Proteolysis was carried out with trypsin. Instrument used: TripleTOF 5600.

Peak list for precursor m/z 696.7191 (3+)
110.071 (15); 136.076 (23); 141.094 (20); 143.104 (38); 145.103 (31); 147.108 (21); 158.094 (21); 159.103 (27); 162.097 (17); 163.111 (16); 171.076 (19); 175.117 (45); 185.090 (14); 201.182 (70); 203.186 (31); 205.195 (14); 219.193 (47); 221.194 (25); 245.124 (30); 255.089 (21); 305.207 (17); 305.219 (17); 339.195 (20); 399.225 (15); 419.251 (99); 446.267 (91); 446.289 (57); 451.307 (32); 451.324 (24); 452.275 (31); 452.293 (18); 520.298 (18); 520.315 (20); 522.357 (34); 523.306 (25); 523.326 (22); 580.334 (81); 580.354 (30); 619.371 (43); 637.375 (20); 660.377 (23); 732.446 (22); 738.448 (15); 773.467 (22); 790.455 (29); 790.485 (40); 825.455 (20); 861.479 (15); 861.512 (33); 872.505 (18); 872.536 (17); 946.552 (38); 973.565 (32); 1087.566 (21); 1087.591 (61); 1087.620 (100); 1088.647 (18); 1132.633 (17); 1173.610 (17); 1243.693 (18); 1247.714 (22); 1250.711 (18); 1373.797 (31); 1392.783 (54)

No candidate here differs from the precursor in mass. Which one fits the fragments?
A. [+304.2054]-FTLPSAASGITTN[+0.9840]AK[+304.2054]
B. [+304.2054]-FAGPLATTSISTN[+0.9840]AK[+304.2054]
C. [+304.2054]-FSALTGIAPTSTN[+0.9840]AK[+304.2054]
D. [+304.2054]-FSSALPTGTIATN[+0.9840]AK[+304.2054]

It's B: [+304.2054]-FAGPLATTSISTN[+0.9840]AK[+304.2054]. Number of matched b and y ions: 4 for A, 9 for B, 5 for C and 4 for D.

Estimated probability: 95%
Explained peaks:
y1	451.324
b1	452.275
y2	522.357
b2	523.326
b3	580.334
y3-H2O	619.371
y3	637.375
b5	790.485
y5	825.455
b6	861.512
b9-H2O	1132.633